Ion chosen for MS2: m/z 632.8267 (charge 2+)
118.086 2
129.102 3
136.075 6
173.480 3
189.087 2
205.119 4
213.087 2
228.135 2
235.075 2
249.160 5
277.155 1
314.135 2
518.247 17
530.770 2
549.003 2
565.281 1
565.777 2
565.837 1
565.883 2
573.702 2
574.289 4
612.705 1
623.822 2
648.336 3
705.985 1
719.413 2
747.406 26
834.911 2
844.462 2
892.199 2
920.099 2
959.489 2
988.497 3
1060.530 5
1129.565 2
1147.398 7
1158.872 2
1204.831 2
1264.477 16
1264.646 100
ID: YLDKQVPDTSV, probability 99%
Explained intensity: 78%; Bonds covered: 7 of 10; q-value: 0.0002; Protein match: ER membrane protein complex subunit 4 (EMC4, Q5J8M3); Position in protein: 47-57; Observed mass: 1263.639 Da; Order not fixed by the main ion series: Y1-L2, D3-Q5
Annotation:
118.086 2 y1+
129.102 3 ?
136.075 6 imm. Y
173.480 3 ?
189.087 2 ?
205.119 4 y2+
213.087 2 ?
228.135 2 ?
235.075 2 ?
249.160 5 a2+
277.155 1 b2+
314.135 2 internal-PDT
518.247 17 y5+
530.770 2 b9++
549.003 2 ?
565.281 1 b10-H2O++
565.777 2 b10-NH3++
565.837 1 ?
565.883 2 ?
573.702 2 ?
574.289 4 b10++
612.705 1 ?
623.822 2 precursor-H2O++
648.336 3 b5+
705.985 1 ?
719.413 2 a6+
747.406 26 b6+
834.911 2 ?
844.462 2 b7+
892.199 2 ?
920.099 2 ?
959.489 2 b8+
988.497 3 y9+
1060.530 5 b9+
1129.565 2 b10-H2O+
1147.398 7 ?
1158.872 2 ?
1204.831 2 ?
1264.477 16 ?
1264.646 100 precursor+

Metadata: Source species: Homo sapiens. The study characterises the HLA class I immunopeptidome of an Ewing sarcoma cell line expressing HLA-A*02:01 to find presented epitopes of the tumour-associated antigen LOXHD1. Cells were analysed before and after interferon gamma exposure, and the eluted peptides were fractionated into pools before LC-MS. Sample conditions: run type: fraction series; strain: SK-N-MC expressing HLA-A*02:01; material: cells; health: Ewing sarcoma; treatment: untreated; extract: HLA class I peptides (bb7.2 immunoprecipitation); fraction: 4. No protease was used to prepare these peptides. Spectra were acquired on Orbitrap Fusion.